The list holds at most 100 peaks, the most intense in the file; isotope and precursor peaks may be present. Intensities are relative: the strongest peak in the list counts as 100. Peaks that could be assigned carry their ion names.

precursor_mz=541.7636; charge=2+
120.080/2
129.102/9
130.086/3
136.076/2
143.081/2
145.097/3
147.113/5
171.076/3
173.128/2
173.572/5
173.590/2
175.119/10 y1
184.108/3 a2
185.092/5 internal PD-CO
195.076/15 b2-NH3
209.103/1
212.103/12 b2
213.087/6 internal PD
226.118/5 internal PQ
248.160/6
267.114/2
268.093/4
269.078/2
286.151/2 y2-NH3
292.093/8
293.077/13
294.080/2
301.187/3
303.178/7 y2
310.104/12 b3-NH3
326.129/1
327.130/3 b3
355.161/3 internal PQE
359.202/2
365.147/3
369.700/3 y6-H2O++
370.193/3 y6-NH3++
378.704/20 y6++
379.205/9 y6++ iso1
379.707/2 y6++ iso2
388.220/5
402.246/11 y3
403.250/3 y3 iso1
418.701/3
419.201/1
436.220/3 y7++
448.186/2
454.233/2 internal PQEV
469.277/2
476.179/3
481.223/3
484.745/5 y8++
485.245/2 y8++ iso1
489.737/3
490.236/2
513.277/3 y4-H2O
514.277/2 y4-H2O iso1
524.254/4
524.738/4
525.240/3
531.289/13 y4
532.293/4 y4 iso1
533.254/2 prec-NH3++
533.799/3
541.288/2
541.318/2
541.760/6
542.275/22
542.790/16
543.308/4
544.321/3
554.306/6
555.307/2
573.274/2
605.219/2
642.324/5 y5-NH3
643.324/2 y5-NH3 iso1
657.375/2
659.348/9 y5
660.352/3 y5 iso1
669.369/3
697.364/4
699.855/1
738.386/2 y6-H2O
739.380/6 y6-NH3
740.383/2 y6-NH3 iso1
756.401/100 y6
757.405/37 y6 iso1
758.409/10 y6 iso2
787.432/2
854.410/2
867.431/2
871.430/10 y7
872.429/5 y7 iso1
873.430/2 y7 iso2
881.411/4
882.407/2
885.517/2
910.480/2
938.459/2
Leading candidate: NPDPQEVQR [secure, 99%]
Elemental formula: C44H71N15O17
Monoisotopic mass: 1081.5152 Da
Explained intensity: 63%
Bonds covered: 8 of 8
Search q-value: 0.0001
Protein match: Exocrine gland-secreted peptide 1 (Esp1, Q3LHH8)
Taxon: Mus musculus
Order not shown by the fragments: none

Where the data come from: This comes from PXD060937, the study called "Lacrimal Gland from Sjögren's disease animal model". Sample source (organism): Mus musculus. Sample details: material: lacrimal gland; strain: BALB/c; health: healthy control; time: 38 weeks of age; extract: urea lysate, S-Trap tryptic digest. Protein cleavage by trypsin. The mass spectrometer used was Orbitrap Fusion ETD, with HCD as the fragmentation method.